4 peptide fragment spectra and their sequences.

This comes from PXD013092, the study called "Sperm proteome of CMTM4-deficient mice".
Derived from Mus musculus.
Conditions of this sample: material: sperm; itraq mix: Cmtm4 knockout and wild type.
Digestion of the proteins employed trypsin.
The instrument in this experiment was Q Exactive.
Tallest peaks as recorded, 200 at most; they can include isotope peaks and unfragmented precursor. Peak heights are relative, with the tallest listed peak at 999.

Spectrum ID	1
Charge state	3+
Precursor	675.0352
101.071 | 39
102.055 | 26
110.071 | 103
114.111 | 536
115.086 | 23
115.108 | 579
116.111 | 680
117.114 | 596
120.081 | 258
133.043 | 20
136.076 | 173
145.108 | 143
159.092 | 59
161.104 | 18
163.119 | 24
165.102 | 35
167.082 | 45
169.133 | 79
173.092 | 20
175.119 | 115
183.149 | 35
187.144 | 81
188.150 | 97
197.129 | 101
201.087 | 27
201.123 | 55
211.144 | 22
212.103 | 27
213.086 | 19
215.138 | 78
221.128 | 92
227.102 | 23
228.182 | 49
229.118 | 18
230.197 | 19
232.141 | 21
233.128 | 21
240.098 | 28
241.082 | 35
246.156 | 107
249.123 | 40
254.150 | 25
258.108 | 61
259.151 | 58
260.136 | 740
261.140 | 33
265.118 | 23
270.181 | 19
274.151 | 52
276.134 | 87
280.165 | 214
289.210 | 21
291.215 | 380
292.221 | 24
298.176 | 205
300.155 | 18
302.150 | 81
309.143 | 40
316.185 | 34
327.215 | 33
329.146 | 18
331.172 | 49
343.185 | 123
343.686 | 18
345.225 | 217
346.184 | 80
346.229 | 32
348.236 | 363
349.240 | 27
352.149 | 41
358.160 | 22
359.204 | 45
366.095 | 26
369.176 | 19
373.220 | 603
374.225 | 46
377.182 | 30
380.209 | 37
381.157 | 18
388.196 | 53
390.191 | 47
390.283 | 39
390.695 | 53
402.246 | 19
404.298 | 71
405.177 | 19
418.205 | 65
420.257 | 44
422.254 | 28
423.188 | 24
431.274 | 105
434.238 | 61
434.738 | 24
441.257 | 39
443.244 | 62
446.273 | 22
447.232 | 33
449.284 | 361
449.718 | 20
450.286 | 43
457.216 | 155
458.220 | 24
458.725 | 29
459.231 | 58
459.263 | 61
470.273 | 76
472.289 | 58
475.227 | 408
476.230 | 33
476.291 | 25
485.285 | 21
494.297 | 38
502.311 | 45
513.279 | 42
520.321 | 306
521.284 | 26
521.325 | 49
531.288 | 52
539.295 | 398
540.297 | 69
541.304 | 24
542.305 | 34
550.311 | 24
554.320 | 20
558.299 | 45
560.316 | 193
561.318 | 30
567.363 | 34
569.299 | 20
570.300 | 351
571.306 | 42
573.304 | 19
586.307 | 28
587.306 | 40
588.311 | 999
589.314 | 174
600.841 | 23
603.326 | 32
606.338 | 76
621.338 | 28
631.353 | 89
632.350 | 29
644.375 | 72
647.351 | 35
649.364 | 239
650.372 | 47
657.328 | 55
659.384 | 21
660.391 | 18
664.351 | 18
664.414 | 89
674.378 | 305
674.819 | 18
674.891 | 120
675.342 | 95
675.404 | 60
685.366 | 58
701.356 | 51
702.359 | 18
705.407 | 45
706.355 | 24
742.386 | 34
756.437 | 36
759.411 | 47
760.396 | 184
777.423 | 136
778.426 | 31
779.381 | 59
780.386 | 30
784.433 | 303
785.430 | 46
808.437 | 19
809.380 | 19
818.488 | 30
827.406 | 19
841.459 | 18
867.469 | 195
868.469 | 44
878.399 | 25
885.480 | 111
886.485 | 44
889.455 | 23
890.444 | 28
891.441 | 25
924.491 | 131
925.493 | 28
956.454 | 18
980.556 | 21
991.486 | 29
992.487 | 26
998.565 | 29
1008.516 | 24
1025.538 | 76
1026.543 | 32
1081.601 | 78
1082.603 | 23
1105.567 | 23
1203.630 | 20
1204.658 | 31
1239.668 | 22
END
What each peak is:
y1+	291.22
y2+	348.24
y3+	449.28
y4+	520.32
y5+	649.36
y6+	777.42
y7+	924.49
y8+	1025.54
y10+	1239.67
b1+	274.15
b2+	331.17
b3+	388.20
b4+	475.23
b5+	588.31
b6+	685.37
b7+	784.43
b8+	885.48
b9+	998.57
y3-H2O+	431.27
y4-H2O+	502.31
y5-H2O+	631.35
y6-H2O+	759.41
y6-NH3+	760.40
y6-H2O++	380.21
y8-NH3+	1008.52
b4-H2O+	457.22
b5-H2O+	570.30
b8-H2O+	867.47
b9-H2O+	980.56
b10-H2O+	1081.60
a1+	246.16
a4+	447.23
a5+	560.32
a7+	756.44
PV-CO internal	169.13
AT internal	173.09
IP-CO internal	183.15
TL-CO internal	187.14
PV internal	197.13
EA internal	201.09
SI internal	201.12
IP internal	211.14
TL internal	215.14
TF-CO internal	221.13
QE-H2O internal	240.10
TF internal	249.12
QE internal	258.11
FQ internal	276.13
SIP-H2O internal	280.17
SIP internal	298.18
TLT internal	316.19
QEA internal	329.15
TFQ internal	377.18
FQE internal	405.18
immonium Q	101.07
immonium E	102.06
immonium F	120.08
intact tag	145.11
reporter ion	114.11
reporter ion	115.11
reporter ion	116.11
reporter ion	117.11
y1+ isotope	292.22
y2+ isotope	349.24
y3+ isotope	450.29
b4-H2O+ isotope	458.22
b4+ isotope	476.23
y4+ isotope	521.33
a5+ isotope	561.32
b5-H2O+ isotope	571.31
b5+ isotope	589.31
y5+ isotope	650.37
y6+ isotope	778.43
b7+ isotope	785.43
b8-H2O+ isotope	868.47
b8+ isotope	886.49
y7+ isotope	925.49
y8+ isotope	1026.54
b10-H2O+ isotope	1082.60
Peptide: [iTRAQ4plex]-EGGSIPVTLTFQEATGK[iTRAQ4plex] - almost certain, 99%
Modified residues: an iTRAQ 4-plex tag on the N-terminus and an iTRAQ 4-plex tag on K17
Calculated monoisotopic mass: 2022.0877 Da
Precursor mass error: -1.9 ppm
Protein: Cytosolic non-specific dipeptidase (Cndp2, Q9D1A2)
Species: Mus musculus
Order not fixed by the main ion series: none

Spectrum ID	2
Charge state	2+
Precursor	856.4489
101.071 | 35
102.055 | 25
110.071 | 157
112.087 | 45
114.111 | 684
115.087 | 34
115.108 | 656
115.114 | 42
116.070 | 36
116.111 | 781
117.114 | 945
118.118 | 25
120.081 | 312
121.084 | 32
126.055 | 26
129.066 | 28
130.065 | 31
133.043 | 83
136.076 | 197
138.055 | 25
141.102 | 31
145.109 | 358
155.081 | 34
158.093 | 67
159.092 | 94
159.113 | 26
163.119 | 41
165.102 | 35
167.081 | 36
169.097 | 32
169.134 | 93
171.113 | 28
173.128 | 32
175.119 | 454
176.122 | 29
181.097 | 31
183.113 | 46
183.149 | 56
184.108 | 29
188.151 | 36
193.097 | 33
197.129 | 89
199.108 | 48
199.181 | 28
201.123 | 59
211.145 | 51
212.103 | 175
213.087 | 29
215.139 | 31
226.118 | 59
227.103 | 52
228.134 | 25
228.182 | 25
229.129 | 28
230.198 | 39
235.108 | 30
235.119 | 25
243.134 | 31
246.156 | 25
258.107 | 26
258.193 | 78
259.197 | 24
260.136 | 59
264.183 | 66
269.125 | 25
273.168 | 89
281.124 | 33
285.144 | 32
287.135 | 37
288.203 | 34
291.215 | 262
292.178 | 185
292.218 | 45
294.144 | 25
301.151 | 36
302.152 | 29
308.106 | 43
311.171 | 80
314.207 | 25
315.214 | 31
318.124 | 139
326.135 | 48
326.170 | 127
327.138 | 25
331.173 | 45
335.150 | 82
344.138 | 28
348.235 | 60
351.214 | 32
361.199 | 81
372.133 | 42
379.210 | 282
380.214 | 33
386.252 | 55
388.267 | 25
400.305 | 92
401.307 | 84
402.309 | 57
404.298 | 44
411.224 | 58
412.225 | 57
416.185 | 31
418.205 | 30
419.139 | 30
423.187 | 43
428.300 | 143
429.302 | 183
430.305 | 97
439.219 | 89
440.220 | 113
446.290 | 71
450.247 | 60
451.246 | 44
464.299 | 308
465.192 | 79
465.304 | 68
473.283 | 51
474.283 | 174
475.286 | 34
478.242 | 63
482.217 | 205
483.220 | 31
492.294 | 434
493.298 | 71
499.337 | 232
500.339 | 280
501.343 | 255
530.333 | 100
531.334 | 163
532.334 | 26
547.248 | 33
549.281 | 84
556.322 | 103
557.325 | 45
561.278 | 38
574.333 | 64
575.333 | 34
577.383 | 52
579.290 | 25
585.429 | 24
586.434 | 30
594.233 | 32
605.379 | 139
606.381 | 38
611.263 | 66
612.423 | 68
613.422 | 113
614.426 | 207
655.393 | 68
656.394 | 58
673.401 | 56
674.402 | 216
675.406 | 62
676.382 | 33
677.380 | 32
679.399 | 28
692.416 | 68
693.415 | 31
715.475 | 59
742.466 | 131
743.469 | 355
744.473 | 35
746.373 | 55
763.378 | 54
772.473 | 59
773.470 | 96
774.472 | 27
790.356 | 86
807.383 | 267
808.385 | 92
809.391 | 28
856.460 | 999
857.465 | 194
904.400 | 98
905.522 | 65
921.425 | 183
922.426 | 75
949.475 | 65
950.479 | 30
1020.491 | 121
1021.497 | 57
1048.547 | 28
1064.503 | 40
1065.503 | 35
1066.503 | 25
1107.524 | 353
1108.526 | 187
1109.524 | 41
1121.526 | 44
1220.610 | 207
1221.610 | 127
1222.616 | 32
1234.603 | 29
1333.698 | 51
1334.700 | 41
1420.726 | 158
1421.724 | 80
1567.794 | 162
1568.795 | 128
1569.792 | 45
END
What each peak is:
y1+	175.12
y2+	335.15
y3+	482.22
y4+	611.26
y6+	807.38
y7+	921.43
y8+	1020.49
y9+	1107.52
y10+	1220.61
y11+	1333.70
y12+	1420.73
b1+	292.18
b2+	379.21
b3+	492.29
b4+	605.38
b5+	692.42
b7+	905.52
y1-NH3+	158.09
y2-NH3+	318.12
y3-NH3+	465.19
y4-NH3+	594.23
y6-NH3+	790.36
y7-NH3+	904.40
b2-H2O+	361.20
b3-H2O+	474.28
b5-H2O+	674.40
b6-H2O+	773.47
a1+	264.18
a2+	351.21
a3+	464.30
a4+	577.38
PV-CO internal	169.13
SL-CO internal	173.13
SL-H2O internal	183.11
NP-CO internal	184.11
PV internal	197.13
SL internal	201.12
NP internal	212.10
SVN internal	301.15
FC[Carbamidomethyl] internal	308.11
VNP internal	311.17
SLL internal	314.21
PVE internal	326.17
immonium E	102.06
immonium R-NH3	112.09
immonium F	120.08
immonium C(cam)	133.04
intact tag	145.11
reporter ion	114.11
reporter ion	115.11
reporter ion	115.11
reporter ion	116.11
reporter ion	117.11
reporter ion isotope	118.12
immonium F isotope	121.08
y1+ isotope	176.12
b2+ isotope	380.21
a3+ isotope	465.30
b3-H2O+ isotope	475.29
y3+ isotope	483.22
b3+ isotope	493.30
b4+ isotope	606.38
b5-H2O+ isotope	675.41
b5+ isotope	693.42
b6-H2O+ isotope	774.47
y6+ isotope	808.39
y6+ 2nd isotope	809.39
y7+ isotope	922.43
y8+ isotope	1021.50
y9+ isotope	1108.53
y9+ 2nd isotope	1109.52
y10+ isotope	1221.61
y10+ 2nd isotope	1222.62
y11+ isotope	1334.70
y12+ isotope	1421.72
Peptide: [iTRAQ4plex]-FSLLSVNPVEFC[Carbamidomethyl]R - almost certain, 99%
Modified residues: an iTRAQ 4-plex tag on the N-terminus and carbamidomethylation on C12
Calculated monoisotopic mass: 1710.8885 Da
Precursor mass error: -3.1 ppm
Protein: Protein angel homolog 2 (Angel2, Q8K1C0)
Species: Mus musculus
Order not fixed by the main ion series: P8-V9

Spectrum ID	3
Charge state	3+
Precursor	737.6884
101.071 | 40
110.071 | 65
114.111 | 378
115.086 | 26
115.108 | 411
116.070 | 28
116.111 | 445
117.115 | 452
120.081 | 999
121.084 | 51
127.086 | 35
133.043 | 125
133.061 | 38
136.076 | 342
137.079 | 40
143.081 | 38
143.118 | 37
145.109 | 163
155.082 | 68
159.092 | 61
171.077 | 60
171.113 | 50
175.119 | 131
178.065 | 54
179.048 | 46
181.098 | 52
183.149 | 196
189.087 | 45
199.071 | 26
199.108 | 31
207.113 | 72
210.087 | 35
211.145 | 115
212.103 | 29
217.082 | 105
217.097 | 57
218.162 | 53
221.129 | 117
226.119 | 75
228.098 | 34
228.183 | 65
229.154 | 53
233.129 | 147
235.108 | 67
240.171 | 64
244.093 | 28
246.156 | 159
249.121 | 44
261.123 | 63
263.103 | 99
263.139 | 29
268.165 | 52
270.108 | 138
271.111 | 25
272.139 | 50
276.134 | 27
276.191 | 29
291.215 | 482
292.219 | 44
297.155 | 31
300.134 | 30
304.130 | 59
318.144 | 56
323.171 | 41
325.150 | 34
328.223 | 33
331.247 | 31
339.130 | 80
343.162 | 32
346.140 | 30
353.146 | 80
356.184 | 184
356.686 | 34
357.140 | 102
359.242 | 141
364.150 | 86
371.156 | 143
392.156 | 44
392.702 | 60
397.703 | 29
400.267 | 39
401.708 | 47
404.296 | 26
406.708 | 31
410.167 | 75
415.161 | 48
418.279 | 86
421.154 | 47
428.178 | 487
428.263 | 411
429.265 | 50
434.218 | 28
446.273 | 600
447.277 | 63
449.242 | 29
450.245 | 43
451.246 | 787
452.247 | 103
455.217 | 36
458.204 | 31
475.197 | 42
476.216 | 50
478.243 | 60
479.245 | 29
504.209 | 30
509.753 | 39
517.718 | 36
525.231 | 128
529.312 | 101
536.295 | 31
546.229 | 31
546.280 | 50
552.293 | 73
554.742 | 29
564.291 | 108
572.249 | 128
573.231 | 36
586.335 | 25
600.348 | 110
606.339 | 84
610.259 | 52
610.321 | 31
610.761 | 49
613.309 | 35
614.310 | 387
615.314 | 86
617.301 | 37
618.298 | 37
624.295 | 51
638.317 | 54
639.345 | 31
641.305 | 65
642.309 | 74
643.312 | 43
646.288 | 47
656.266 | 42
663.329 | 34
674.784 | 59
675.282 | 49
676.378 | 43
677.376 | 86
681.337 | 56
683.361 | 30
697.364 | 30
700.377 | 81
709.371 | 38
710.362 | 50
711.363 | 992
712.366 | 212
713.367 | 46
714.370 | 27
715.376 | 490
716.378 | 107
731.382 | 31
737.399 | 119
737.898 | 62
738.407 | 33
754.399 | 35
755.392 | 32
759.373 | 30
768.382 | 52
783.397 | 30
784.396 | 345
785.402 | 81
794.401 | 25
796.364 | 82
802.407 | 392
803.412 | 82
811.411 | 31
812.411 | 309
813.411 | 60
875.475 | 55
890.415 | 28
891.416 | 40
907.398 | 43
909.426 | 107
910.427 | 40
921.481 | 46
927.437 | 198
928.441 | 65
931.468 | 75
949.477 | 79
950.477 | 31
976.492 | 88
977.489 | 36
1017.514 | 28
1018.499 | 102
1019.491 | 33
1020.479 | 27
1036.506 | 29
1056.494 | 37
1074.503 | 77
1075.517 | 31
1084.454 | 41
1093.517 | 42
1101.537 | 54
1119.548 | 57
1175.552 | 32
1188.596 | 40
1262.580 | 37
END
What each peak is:
y1+	291.22
y2+	451.25
y3+	614.31
y4+	711.36
y4++	356.18
y5+	812.41
y5++	406.71
y6+	927.44
y7+	1074.50
y8+	1175.55
y9+	1262.58
b1+	246.16
b2+	359.24
b3+	446.27
b5+	600.35
b6+	715.38
b7+	802.41
b8+	949.48
b9+	1036.51
y2-NH3+	434.22
y5-H2O+	794.40
y5-H2O++	397.70
y6-H2O+	909.43
y6-H2O++	455.22
y7-H2O+	1056.49
b3-H2O+	428.26
b6-H2O+	697.36
b7-H2O+	784.40
b8-H2O+	931.47
b9-H2O+	1018.50
b10-H2O+	1119.55
a1+	218.16
a2+	331.25
a3+	418.28
a8+	921.48
PG-CO internal	127.09
PG internal	155.08
ST-H2O internal	171.08
TP-CO internal	171.11
TP-H2O internal	181.10
ST internal	189.09
DT-H2O internal	199.07
TP internal	199.11
SF-CO internal	207.11
DT internal	217.08
SF-H2O internal	217.10
PY-CO internal	233.13
SF internal	235.11
PY internal	261.12
FD internal	263.10
PGD internal	270.11
TFD-H2O internal	346.14
SPGD internal	357.14
TFD internal	364.15
PYC[Carbamidomethyl] internal	421.15
PGDSF internal	504.21
immonium F	120.08
immonium C(cam)	133.04
immonium Y	136.08
intact tag	145.11
reporter ion	114.11
reporter ion	115.11
reporter ion	116.11
reporter ion	117.12
immonium F isotope	121.08
immonium Y isotope	137.08
PGD internal isotope	271.11
y1+ isotope	292.22
y4++ isotope	356.69
b3-H2O+ isotope	429.27
b3+ isotope	447.28
y2+ isotope	452.25
y3+ isotope	615.31
y4+ isotope	712.37
y4+ 2nd isotope	713.37
y4+ 3rd isotope	714.37
b6+ isotope	716.38
b7-H2O+ isotope	785.40
b7+ isotope	803.41
y5+ isotope	813.41
y6-H2O+ isotope	910.43
y6+ isotope	928.44
b8+ isotope	950.48
Peptide: [iTRAQ4plex]-TLSPGDSFSTFDTPYC[Carbamidomethyl]K[iTRAQ4plex] - almost certain, 99%
Modified residues: an iTRAQ 4-plex tag on the N-terminus, carbamidomethylation on C16 and an iTRAQ 4-plex tag on K17
Calculated monoisotopic mass: 2210.0445 Da
Precursor mass error: -0.5 ppm
Protein: Omega-amidase NIT2 (Nit2, Q9JHW2)
Species: Mus musculus
Order not fixed by the main ion series: P4-G5

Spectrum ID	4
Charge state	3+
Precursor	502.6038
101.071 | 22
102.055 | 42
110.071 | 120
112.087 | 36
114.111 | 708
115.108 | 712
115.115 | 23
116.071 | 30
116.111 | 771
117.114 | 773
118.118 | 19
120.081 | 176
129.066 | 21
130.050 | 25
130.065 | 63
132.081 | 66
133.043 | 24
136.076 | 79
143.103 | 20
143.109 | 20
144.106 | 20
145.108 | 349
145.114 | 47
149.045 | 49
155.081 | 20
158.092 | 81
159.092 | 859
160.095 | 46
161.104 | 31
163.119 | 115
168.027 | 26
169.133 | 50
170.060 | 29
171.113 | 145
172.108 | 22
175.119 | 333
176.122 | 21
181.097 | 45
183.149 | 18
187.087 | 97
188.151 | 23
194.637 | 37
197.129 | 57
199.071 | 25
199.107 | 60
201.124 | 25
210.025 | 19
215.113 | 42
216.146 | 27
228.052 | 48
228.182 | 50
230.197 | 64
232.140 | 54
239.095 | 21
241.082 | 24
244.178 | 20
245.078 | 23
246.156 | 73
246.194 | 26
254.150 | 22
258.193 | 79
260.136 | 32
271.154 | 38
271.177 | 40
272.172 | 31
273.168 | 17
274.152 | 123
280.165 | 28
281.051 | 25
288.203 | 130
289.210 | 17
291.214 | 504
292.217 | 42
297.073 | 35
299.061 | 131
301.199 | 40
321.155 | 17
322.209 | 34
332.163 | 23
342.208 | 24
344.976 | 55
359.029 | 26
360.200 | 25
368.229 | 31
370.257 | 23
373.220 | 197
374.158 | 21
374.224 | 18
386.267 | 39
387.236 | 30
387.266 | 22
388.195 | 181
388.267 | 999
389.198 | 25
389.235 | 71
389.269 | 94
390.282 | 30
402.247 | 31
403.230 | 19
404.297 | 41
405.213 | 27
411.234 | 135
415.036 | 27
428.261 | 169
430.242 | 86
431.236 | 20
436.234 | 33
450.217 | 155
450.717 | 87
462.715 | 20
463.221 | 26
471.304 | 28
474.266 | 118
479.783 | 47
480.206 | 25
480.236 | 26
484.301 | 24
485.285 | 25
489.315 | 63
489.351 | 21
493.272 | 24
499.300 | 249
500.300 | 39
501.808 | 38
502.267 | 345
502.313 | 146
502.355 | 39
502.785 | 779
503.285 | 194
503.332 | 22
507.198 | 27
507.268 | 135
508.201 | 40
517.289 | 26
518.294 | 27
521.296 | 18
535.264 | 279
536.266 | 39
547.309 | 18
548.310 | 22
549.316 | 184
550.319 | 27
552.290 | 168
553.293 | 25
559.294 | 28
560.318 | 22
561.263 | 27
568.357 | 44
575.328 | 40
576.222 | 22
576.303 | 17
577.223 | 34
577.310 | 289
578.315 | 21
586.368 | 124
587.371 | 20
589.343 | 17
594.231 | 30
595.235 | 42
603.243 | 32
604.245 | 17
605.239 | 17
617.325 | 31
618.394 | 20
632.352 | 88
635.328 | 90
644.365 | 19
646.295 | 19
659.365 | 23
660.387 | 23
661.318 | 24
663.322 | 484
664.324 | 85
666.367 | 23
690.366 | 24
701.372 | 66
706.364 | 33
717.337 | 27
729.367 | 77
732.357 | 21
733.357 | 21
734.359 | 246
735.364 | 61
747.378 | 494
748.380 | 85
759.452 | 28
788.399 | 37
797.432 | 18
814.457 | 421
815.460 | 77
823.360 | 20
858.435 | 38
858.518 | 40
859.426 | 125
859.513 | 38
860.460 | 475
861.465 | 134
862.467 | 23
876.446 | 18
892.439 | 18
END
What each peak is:
y1+	291.21
y2+	388.27
y2++	194.64
y3+	489.32
y4+	586.37
b1+	274.15
b2+	388.20
b3+	535.26
b4+	663.32
b5+	734.36
y2-H2O+	370.26
y3-H2O+	471.30
y4-H2O+	568.36
b4-NH3+	646.30
b5-NH3+	717.34
a1+	246.16
a2+	360.20
a3+	507.27
a4+	635.33
a5+	706.36
immonium Q	101.07
immonium E	102.06
immonium F	120.08
immonium W	159.09
intact tag	145.11
reporter ion	114.11
reporter ion	115.11
reporter ion	115.12
reporter ion	116.11
reporter ion	117.11
reporter ion isotope	118.12
immonium W isotope	160.10
y1+ isotope	292.22
b2+ isotope	389.20
y2+ isotope	389.27
b3+ isotope	536.27
y4+ isotope	587.37
b4+ isotope	664.32
b5+ isotope	735.36
Peptide: [iTRAQ4plex]-ENFQAWPTPK[iTRAQ4plex] - almost certain, 99%
Modified residues: an iTRAQ 4-plex tag on the N-terminus and an iTRAQ 4-plex tag on K10
Calculated monoisotopic mass: 1504.7918 Da
Precursor mass error: -1.5 ppm
Protein: Predicted gene 15229 (Gm15229, A0ABJ3HNY8)
Species: Mus musculus
Order not fixed by the main ion series: none